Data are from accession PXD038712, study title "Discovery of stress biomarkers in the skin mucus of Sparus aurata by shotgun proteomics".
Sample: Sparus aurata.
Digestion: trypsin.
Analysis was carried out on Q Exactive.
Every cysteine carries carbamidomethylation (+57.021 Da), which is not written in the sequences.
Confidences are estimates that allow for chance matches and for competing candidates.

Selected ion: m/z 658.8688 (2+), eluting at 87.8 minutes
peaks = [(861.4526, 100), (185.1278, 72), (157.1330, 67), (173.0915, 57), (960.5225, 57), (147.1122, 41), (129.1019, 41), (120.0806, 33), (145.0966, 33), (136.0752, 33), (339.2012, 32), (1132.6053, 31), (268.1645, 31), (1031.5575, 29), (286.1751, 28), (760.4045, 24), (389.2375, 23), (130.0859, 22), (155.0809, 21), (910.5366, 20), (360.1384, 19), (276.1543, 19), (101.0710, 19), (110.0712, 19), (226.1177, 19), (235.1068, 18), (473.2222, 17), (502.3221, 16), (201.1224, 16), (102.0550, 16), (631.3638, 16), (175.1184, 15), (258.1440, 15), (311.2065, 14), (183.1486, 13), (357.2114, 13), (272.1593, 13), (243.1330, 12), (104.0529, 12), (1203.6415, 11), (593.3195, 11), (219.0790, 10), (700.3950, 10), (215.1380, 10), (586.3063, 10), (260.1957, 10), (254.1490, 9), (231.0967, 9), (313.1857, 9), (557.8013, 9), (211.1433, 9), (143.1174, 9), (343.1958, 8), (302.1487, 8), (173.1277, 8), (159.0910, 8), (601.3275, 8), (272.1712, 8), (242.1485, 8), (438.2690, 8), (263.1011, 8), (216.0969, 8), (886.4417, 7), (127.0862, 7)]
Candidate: LATAVTEELLEK - near certain, 99%
Mods: none; Precursor error: -0.3 ppm; Share of listed intensity explained: 73%; Backbone bonds with an ion: 11 of 11; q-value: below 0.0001; Taxon: Sparus aurata; Order not shown by the fragments: none
Ion assignments: 861.4526 = y7; 185.1278 = b2; 157.1330 = a2; 173.0915 = internal AT; 960.5225 = y8; 147.1122 = y1; 129.1019 = y1-H2O; 145.0966 = internal AT-CO; 339.2012 = b4-H2O; 1132.6053 = y10; 268.1645 = b3-H2O; 1031.5575 = y9; 286.1751 = b3; 760.4045 = y6; 389.2375 = y3; 130.0859 = y1-NH3; 155.0809 = internal AT-H2O; 360.1384 = internal TEE; 276.1543 = y2; 473.2222 = internal TEEL; 502.3221 = y4; 201.1224 = internal VT; 102.0550 = Imm-E; 631.3638 = y5; 258.1440 = y2-H2O; 357.2114 = b4; 272.1593 = internal TAV; 243.1330 = internal EL; 1203.6415 = y11; 593.3195 = y11-H2O²⁺; 215.1380 = internal EL-CO; 254.1490 = internal TAV-H2O; 231.0967 = internal TE; 557.8013 = y10-H2O²⁺; 343.1958 = internal ATAV; 173.1277 = internal VT-CO; 438.2690 = b5-H2O